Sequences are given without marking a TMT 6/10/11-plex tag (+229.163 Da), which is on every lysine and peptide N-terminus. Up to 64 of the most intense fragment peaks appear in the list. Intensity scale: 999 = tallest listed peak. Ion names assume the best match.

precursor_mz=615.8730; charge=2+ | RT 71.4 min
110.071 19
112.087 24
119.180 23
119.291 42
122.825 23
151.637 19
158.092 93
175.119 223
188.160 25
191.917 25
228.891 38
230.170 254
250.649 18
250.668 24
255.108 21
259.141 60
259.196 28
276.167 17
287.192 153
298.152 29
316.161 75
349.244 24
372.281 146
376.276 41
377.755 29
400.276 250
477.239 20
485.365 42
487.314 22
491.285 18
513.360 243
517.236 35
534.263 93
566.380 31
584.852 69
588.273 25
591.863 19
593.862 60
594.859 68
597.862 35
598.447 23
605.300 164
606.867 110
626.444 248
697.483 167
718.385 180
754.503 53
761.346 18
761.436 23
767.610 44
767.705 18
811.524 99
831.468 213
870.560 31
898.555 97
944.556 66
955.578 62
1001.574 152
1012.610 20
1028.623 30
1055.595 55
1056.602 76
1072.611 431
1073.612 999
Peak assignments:
imm(R-17) 112.087
y1-17 158.092
y1 175.119
whole tag 230.170
y2-17 259.141
a1 259.196
y2 276.167
b1 287.192
y3-17 316.161
a2 372.281
b2 400.276
y5 477.239
a3 485.365
b3 513.360
y6-17 517.236
y6 534.263
y7-17 588.273
a4 598.447
y7 605.300
precursor-18^2 606.867
b4 626.444
b5 697.483
y8 718.385
b6 754.503
b7 811.524
y9 831.468
a8 870.560
b8 898.555
y10 944.556
b9 955.578
ID: GIILAGGSGTR
How sure: firm, 99%
Modified residues: only the fixed ones
Formula: C50[13C]4H96N15[15N]O16
Mass error: +1.6 ppm
Bond coverage: 10 of 10
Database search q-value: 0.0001
Measured neutral mass: 1229.731 Da

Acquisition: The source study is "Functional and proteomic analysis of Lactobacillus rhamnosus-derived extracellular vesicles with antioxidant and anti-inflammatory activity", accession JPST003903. The sample derives from Lacticaseibacillus rhamnosus. Experimental condition: strain: BS-Pro-8 (KCTC 15876BP); material: bacterial vesicles (extracellular vesicles and cell-derived vesicles, pooled); method: TMT 6-plex, nano-LC C18, Orbitrap Exploris 480; tmt channels: extracellular vesicles and cell-derived vesicles. The digesting enzyme was trypsin. For these spectra the fragmentation method was HCD.